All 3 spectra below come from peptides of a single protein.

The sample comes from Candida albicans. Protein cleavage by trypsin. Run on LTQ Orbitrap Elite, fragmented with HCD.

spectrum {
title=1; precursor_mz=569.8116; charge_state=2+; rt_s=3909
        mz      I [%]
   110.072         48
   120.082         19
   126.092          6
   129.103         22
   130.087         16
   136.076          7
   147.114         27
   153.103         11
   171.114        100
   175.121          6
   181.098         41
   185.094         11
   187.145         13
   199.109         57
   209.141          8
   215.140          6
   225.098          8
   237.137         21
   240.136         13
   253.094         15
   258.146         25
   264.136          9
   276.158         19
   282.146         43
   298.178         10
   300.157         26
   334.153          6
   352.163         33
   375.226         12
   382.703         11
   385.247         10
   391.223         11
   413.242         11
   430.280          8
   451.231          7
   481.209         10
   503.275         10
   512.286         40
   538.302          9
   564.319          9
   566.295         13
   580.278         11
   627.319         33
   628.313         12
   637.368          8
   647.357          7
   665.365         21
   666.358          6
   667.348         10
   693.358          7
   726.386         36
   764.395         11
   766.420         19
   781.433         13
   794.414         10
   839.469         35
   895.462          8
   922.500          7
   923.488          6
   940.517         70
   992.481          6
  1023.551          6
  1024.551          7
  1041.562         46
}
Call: PTTLVDHVEK
Est. probability: 99%
Peak labels:
y1	147.11
y2	276.16
y3	375.23
y4	512.29
y5	627.32
y6	726.39
y7	839.47
y8	940.52
y9	1041.56
b2	199.11
b3	300.16
b4	413.24
b7	764.40
b7++	382.70
y1-H2O	129.10
y1-NH3	130.09
y2-H2O	258.15
y8-H2O	922.50
y8-NH3	923.49
y9-H2O	1023.55
b2-H2O	181.10
b3-H2O	282.15
a2	171.11
a4	385.25
int TL-CO	187.15
int HV-CO	209.14
int TL	215.14
int DH-CO	225.10
int HV	237.14
int DH	253.09
int VDH	352.16
int VDHV	451.23
int DHVE	481.21
imm(H)	110.07
y9-H2O 13C	1024.55

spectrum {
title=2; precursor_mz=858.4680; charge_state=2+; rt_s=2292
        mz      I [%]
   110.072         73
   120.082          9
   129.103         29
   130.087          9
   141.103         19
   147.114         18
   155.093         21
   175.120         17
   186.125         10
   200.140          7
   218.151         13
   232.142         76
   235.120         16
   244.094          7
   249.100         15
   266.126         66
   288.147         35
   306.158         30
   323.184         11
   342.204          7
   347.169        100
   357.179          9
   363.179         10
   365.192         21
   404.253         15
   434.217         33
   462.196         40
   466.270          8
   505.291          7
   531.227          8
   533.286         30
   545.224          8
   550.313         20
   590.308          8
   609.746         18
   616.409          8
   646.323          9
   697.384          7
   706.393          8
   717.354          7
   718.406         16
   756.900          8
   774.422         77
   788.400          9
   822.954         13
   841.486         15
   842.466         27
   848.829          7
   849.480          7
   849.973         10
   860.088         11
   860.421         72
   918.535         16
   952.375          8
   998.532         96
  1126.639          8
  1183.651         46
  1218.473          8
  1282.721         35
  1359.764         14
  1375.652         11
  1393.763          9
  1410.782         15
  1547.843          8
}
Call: APHQVGKPIAAAIN[Deamidated]DGR
Est. probability: 98%
Peak labels:
y1	175.12
y2	232.14
y3	347.17
y4	462.20
y6	646.32
y7	717.35
y8	788.40
y10	998.53
y11	1126.64
y12	1183.65
y13	1282.72
y14	1410.78
y15	1547.84
y15++	774.42
y16++	822.95
b3	306.16
b4	434.22
b5	533.29
b6	590.31
b7	718.41
y14-NH3	1393.76
y14-NH3++	697.38
b3-H2O	288.15
a2	141.10
a5	505.29
int GK	186.13
int PH	235.12
int HQ	266.13
int PHQ	363.18
imm(H)	110.07

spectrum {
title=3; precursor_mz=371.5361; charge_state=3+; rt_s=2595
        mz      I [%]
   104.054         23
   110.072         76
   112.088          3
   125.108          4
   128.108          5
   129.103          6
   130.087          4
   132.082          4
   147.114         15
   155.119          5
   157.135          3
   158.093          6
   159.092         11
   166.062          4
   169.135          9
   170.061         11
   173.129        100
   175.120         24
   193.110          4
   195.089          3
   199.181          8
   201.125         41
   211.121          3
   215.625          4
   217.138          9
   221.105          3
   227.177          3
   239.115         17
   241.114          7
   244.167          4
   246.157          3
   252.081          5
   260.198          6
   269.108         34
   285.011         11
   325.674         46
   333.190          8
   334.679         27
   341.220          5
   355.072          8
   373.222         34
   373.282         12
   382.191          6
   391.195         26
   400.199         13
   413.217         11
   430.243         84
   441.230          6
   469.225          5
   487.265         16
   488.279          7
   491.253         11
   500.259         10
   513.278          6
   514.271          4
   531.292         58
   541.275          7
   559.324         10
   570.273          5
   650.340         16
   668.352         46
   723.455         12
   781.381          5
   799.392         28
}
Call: LSIMHTPSAR
Est. probability: 99%
Peak labels:
y1	175.12
y2	246.16
y3	333.19
y4	430.24
y4++	215.63
y5	531.29
y6	668.35
y6++	334.68
y7	799.39
y7++	400.20
y9++	500.26
b2	201.13
y1-NH3	158.09
y4-NH3	413.22
y5-H2O	513.28
y6-H2O	650.34
y6-H2O++	325.67
y7-H2O	781.38
y7-H2O++	391.20
y9-H2O++	491.25
a2	173.13
int HT-CO	211.12
int HT-H2O	221.11
int HT	239.12
int MH-CO	241.11
int MH	269.11
int IMH	382.19
int SIMH	469.23
imm(M)	104.05
imm(H)	110.07
imm(R-NH3)	112.09

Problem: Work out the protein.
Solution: Acetyl-CoA hydrolase (ACH1, P83773).

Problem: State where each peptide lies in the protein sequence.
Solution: PTTLVDHVEK (49-58), APHQVGKPIAAAINDGR (92-108), LSIMHTPSAR (404-413).

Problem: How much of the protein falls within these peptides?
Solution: 37 of 524 amino acid residues (7%).